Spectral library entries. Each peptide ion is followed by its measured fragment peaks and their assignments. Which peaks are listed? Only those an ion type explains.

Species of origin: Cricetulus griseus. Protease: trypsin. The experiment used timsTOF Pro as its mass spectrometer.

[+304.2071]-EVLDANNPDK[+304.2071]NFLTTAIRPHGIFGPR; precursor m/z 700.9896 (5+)
110.072|359 H immonium, 434.256|234 b1, 533.326|927 b2, 646.403|480 b3, 661.379|284 y12(2+), 761.434|999 b4,
832.474|265 b5, 880.479|342 y8, 946.506|200 b6, 1149.672|180 y10, 1422.794|907 y13, 1535.872|934 y14,
1796.993|253 y16, 2441.360|618 y19
Est. probability: 99%